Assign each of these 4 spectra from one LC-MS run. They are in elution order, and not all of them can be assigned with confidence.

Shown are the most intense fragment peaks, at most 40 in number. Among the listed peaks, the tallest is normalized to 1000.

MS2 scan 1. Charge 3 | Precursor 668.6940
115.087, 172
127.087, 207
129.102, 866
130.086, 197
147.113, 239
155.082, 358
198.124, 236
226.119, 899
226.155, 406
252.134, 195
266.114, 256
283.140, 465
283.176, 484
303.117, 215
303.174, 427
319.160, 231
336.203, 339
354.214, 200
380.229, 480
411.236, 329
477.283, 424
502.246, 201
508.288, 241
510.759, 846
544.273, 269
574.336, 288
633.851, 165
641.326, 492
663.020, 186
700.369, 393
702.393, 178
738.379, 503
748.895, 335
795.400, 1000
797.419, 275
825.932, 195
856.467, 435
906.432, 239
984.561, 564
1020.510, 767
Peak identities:
y1 +K	147.113
y6	797.419
y13^2	748.895
y1-18	129.102
y1-17	130.086
Sequence: KHQLLEADISAHEDRLK isolated at M+1 (very weak); or KHQ(deam)LLEADISAHEDRLK (very weak)
Either deamidation, or the instrument picked a heavier isotope.

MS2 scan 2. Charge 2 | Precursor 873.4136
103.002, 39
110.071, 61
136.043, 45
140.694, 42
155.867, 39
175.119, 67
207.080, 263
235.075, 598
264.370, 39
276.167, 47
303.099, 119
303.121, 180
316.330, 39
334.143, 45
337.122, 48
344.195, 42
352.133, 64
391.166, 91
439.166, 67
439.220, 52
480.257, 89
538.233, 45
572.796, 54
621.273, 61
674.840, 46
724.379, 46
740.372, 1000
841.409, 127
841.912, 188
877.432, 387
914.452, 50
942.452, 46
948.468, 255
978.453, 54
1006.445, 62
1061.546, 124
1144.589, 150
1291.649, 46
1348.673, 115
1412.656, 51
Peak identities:
y1 +R	175.119
y2 +T	276.167
y4 +GF	480.257
y6 +PY	740.372
y7 +H	877.432
y7^2	439.220
y8 +A	948.468
y9 +L	1061.546
b2 +M(diox)A	235.075
b3 +V	334.143
b4 +G	391.166
b5 +F	538.233
b9	1006.445
y10-64	1144.589
y12-64	1348.673
b6-64	621.273
b9-64	942.452
a1	136.043
a2	207.080
a9	978.453
prec-64^2	841.409
internal-GFM(ox)	352.133
imm. H	110.071
prec-64^2 isotope	841.912
Sequence: M(diox)AVGFM(ox)LAHPYGFTR (strong)
Backbone bonds with an ion: 11 of 14
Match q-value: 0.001
Residues the ladder does not order: M1-A2, P10-Y11, G12-F13

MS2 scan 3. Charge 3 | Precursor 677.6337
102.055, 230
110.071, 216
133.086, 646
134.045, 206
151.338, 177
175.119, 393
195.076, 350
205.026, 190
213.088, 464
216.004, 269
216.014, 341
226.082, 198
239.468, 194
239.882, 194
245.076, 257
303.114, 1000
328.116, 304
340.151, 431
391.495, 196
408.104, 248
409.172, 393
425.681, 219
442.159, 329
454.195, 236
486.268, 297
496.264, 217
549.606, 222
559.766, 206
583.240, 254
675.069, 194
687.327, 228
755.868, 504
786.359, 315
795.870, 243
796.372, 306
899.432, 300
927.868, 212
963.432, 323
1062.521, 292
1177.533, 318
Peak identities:
y1 +R	175.119
y5	687.327
y6^2 +M(diox)	425.681
y7 +I	963.432
y8 +V	1062.521
y9 +D	1177.533
b4	442.159
y4-64	486.268
y13-18^2	786.359
b2-17	195.076
internal-PDD	328.116
imm. H	110.071
Sequence: NPDDPDTVDVIM(diox)HM(ox)LDR (weak)

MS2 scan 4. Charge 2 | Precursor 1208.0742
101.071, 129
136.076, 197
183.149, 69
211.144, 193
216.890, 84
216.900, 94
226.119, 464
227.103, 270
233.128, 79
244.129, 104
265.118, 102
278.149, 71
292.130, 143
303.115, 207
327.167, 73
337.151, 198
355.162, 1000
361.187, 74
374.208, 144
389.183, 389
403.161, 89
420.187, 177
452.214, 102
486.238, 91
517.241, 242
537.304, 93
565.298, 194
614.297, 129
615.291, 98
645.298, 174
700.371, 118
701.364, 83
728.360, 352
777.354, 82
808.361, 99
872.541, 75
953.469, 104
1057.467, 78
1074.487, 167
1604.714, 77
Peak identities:
y8	1074.487
b2 +PE	227.103
b3 +Q	355.162
b4 +P	452.214
b5 +L	565.298
b6 +Y	728.360
b8 +PQ	953.469
y8-17	1057.467
b3-18	337.151
a3	327.167
a5	537.304
a6	700.371
internal-PL-28	183.149
internal-PL	211.144
internal-QP	226.119
internal-YT	265.118
internal-YQ	292.130
internal-PLY	374.208
internal-YPQ	389.183
internal-QYQ	420.187
internal-YPQP	486.238
internal-QPYQ	517.241
internal-PQPYQ	614.297
internal-PQYQQ	645.298
internal-PYQPQY	777.354
internal-PQYQQY	808.361
imm. Q	101.071
imm. Y	136.076
Sequence: PEQPLYPQPYQPQYQQYTF (strong)
Backbone bonds with an ion: 7 of 18
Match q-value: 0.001
Residues the ladder does not order: P1-E2, P7-Q8, P9-Q11, P12-F19

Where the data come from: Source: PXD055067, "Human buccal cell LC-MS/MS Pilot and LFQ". Sample from Homo sapiens. Experimental condition: material: buccal epithelial cells; clinical group: schizophrenia. Digested with trypsin. Instrument: Q Exactive HF-X, HCD.